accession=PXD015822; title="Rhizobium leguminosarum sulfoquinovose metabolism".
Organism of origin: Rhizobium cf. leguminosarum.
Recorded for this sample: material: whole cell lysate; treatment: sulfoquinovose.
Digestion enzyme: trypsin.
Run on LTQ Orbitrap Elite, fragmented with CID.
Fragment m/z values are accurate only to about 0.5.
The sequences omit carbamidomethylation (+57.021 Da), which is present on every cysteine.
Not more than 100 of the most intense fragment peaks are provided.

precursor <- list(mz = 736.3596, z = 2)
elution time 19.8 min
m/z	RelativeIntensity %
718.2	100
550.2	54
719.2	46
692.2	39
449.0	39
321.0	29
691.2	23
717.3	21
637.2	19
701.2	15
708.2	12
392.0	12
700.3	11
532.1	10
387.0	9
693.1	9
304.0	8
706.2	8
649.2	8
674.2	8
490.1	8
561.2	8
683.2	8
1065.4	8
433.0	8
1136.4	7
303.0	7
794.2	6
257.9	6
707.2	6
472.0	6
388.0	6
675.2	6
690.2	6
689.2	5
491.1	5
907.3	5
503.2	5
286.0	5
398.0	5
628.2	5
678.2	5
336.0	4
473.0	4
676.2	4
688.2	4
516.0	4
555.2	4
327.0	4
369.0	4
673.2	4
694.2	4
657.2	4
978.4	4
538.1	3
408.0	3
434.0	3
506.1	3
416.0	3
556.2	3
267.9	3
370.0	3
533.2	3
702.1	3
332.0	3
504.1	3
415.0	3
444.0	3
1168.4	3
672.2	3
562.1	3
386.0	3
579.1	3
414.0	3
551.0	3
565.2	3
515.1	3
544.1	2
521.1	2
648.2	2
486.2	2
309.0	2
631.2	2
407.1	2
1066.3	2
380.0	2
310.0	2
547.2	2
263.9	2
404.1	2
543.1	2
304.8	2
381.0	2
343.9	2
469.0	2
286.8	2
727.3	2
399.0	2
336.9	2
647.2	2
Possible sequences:
#1 VVHASALSNSSDER [90%]
PTMs: none
Molecular formula: C59H98N20O24
Calculated monoisotopic mass: 1470.7063 Da
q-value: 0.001
Order not fixed by the main ion series: H3-A4, L7-S10, S11-D12, E13-R14
Ions assigned:
m/z 304.0: y(2)
m/z 407.1: b(4)
m/z 506.1: y(4)
m/z 565.2: b(6)
m/z 637.2: y(12)²⁺
m/z 978.4: y(9)